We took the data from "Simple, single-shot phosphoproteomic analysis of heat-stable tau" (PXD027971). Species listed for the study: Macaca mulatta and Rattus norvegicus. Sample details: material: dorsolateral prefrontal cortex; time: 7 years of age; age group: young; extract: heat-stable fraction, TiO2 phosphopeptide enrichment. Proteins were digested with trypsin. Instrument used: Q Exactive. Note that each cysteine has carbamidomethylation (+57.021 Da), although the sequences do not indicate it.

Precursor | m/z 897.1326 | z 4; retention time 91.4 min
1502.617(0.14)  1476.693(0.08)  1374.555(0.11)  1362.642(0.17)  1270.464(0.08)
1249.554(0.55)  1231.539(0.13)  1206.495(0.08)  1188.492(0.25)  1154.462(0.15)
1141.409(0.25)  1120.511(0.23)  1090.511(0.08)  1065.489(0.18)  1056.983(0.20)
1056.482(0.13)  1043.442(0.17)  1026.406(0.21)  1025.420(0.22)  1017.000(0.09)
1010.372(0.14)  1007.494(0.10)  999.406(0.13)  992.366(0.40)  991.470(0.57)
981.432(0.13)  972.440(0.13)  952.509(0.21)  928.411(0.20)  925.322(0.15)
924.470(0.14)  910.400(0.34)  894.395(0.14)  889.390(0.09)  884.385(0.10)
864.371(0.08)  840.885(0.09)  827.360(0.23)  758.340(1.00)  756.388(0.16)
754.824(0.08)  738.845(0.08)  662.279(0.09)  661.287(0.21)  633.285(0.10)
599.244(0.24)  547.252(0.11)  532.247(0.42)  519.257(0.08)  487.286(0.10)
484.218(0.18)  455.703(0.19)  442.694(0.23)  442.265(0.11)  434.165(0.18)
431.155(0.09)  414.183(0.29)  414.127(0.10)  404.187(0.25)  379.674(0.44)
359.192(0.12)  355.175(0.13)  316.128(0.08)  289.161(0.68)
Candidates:
#1 ETS[Phospho]PTREEPVGEQKELAPAWEDTS[Phospho]PEQDNR: 0.70
#2 ET[Phospho]SPTREEPVGEQKELAPAWEDTS[Phospho]PEQDNR: 0.10
#3 ETSPT[Phospho]REEPVGEQKELAPAWEDTS[Phospho]PEQDNR: 0.10
Too few site-determining ions to place the modification firmly.
Assigned peaks (top candidate):
* 289.161 = y2
* 316.128 = WE internal
* 355.175 = PAW internal
* 379.674 = y6^2
* 404.187 = y3
* 414.183 = y7-98^2
* 431.155 = WED internal
* 442.265 = KELA internal
* 484.218 = PAWE internal
* 532.247 = y4
* 599.244 = PAWED internal
* 661.287 = y5
* 758.340 = y6
* 827.360 = y7-98
* 889.390 = b15^2
* 928.411 = y8-98
* 972.440 = b17-18^2
* 981.432 = b17^2
* 992.366 = b8-18
* 1010.372 = b8
* 1043.442 = y9-98
* 1056.482 = b19-18^2
* 1056.983 = b19-17^2
* 1065.489 = b19^2
* 1141.409 = y9
* 1188.492 = b10-18
* 1206.495 = b10
* 1231.539 = y21-17^2
* 1270.464 = y10
* 1374.555 = b12-18
* 1502.617 = b13-18